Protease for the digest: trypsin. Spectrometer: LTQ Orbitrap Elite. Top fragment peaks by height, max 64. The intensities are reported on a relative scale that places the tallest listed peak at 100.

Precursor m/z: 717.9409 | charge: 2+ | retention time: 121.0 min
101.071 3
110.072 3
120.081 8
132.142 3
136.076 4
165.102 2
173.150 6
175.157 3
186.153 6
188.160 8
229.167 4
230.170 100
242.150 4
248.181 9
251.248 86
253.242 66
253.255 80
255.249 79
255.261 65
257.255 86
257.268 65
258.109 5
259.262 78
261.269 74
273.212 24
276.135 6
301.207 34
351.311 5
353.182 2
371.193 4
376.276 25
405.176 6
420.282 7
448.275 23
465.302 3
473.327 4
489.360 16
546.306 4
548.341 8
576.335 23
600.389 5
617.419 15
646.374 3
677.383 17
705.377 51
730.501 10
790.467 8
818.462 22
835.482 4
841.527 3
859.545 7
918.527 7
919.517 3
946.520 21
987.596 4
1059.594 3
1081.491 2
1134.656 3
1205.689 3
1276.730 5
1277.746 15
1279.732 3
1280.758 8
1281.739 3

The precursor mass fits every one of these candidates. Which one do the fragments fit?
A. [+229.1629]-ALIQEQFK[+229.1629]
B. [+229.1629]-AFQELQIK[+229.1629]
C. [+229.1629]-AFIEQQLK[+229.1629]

Pick B, [+229.1629]-AFQELQIK[+229.1629]. b and y ions with a match: 4 for A, 12 for B and 10 for C.

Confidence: firm
Annotation: y1 (376.276) | y2 (489.360) | y3 (617.419) | y4 (730.501) | y5 (859.545) | y6 (987.596) | b1 (301.207) | b2 (448.275) | b3 (576.335) | b4 (705.377) | b5 (818.462) | b6 (946.520) | y3-NH3 (600.389) | y5-H2O (841.527) | a1 (273.212) | a2 (420.282) | a3 (548.341) | a4 (677.383) | a5 (790.467) | a6 (918.527) | int(QEL-H2O) (353.182) | int(QEL) (371.193) | int(FQE) (405.176) | imm. Q (101.071) | imm. F (120.081) | cleaved tag (230.170)